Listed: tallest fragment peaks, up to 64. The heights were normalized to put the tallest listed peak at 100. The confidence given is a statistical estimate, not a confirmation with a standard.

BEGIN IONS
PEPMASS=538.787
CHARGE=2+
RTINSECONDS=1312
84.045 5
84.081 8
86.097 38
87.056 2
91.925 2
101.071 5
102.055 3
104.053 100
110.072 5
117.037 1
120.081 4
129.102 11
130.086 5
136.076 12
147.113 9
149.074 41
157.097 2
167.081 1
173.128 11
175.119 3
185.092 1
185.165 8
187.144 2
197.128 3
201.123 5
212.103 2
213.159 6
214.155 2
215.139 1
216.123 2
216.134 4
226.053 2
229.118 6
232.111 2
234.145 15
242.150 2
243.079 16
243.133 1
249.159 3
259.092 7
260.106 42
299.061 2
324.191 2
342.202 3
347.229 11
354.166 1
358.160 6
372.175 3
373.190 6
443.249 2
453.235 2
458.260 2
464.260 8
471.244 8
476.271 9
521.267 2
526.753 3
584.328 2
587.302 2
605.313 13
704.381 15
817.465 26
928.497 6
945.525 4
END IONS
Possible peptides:
* MQLVEELSK (confidence 0.99)
PTMs: none
Monoisotopic mass: 1075.5583 Da
Matched intensity: 81%
Cleavages seen: 8 of 8
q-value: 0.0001
Neutral mass: 1075.559 Da
Residues whose order the peaks leave open: none
Marked peaks: imm E-H2O (84.045), imm K-NH3 (84.081), imm L/I (86.097), imm Q (101.071), imm E (102.055), imm M (104.053), y1-H2O+ (129.102), y1-NH3+ (130.086), y1+ (147.113), internal LS-CO (173.128), internal LV-CO (185.165), internal LS (201.123), internal LV (213.159), internal QL-CO (214.155), internal EL-CO (215.139), y2-H2O+ (216.134), internal VE (229.118), a2+ (232.111), y2+ (234.145), internal QL (242.150), b2-NH3+ (243.079), internal EL (243.133), internal EE (259.092), b2+ (260.106), internal LVE-H2O (324.191), internal LVE (342.202), y3+ (347.229), internal EEL-H2O (354.166), internal VEE (358.160), internal EEL (372.175), b3+ (373.190), y4-H2O+ (458.260), y8-H2O++ (464.260), internal LVEE (471.244), y4+ (476.271), y5-H2O+ (587.302), y5+ (605.313), y6+ (704.381), y7+ (817.465), y8-NH3+ (928.497), y8+ (945.525)

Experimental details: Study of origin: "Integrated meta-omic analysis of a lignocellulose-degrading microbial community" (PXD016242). Conditions of this sample: organism: SEM1b microbial consortium (Ruminiclostridium thermocellum, Coprothermobacter proteolyticus, Methanothermobacter thermautotrophicus and others); material: cells from culture; medium: spruce cellulose medium; time: 13 h. Proteins were subjected to digestion with trypsin. Fragmentation by HCD; spectra measured on Q Exactive.